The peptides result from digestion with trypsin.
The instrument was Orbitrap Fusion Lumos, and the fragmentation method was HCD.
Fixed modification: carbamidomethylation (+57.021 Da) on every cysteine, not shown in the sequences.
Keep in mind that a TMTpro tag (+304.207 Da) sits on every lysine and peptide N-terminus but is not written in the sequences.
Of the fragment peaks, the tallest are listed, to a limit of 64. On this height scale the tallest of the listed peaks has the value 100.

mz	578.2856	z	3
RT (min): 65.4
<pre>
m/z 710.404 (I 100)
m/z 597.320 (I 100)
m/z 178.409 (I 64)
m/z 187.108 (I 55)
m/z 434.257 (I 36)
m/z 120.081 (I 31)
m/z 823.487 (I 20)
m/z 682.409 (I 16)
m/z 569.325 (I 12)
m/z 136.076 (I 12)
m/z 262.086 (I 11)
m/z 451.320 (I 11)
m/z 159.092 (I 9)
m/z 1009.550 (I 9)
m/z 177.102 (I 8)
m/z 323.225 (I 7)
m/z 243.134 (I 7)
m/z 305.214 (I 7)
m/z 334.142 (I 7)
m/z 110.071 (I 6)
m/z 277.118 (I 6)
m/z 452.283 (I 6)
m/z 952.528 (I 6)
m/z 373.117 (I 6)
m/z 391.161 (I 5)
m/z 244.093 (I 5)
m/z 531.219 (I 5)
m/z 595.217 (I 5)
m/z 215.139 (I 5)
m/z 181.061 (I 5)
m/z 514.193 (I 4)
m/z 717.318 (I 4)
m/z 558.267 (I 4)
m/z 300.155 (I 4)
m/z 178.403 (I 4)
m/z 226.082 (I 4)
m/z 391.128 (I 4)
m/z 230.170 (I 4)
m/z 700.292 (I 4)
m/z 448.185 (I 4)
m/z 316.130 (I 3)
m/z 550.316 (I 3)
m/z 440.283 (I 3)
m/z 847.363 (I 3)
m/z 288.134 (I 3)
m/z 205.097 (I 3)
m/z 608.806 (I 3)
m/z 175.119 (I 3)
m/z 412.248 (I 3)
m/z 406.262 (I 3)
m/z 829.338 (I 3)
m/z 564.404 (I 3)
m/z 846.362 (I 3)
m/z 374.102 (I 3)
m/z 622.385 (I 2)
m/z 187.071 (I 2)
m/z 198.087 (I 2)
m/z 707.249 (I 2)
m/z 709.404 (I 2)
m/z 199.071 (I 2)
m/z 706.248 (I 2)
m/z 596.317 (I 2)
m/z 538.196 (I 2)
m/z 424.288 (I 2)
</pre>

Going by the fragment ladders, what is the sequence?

Precursor m/z 578.2856, charge 3+, neutral mass 1731.835 Da.

y series from the C-terminal end, starting value H2O + H+ (19.018):
y2 187.108: +168.090 = a gap that fits A + P (order open)
y3 334.142: +147.034 = M(+15.99)
y4 448.185: +114.043 = N
MH+ exceeds the last y ion by 1284.66, corresponding to an open gap

b fragments, read from the N-terminus, starting with one proton (1.007):
b1 434.257: +433.250 = E with the terminal +304.21
b2 597.320: +163.063 = Y
b3 710.404: +113.084 = L/I
b4 823.487: +113.083 = L/I
b5 952.528: +129.041 = E
b6 1009.550: +57.022 = G

Between the cleavages of b 1009.550 and y 448.185, by the precursor mass: 276.11 = a gap that fits E + F (order open)

That gives EYLLEG{276.11}NM[Oxidation]{168.090}; these steps do not settle the rest. Read L as L or I.

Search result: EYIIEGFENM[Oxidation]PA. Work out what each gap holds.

FE accounts for the 276.11 gap (calc. 276.111).
PA accounts for the 168.090 gap (calc. 168.090).
The peptide's calculated mass is 1731.835 Da.

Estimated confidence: firm
Marked peaks:
Imm-F: 120.081
Imm-Y: 136.076
internal-GF-CO: 177.102
internal-EG: 187.071
y2: 187.108
internal-GF: 205.097
internal-IE-CO: 215.139
internal-EN-H2O: 226.082
internal-IE: 243.134
internal-EN: 244.093
internal-NM[Oxidation]: 262.086
internal-FE: 277.118
internal-IEG: 300.155
intact tag: 305.214
y3-H2O: 316.130
y3: 334.142
internal-ENM[Oxidation]-H2O: 373.117
internal-ENM[Oxidation]: 391.128
internal-FEN: 391.161
a1: 406.262
b1: 434.257
y4: 448.185
internal-FENM[Oxidation]: 538.196
a2: 569.325
b2: 597.320
a3: 682.409
b3: 710.404
y7-CH4SO: 717.318
b4: 823.487
y8-CH4SO: 846.362
b5: 952.528
b6: 1009.550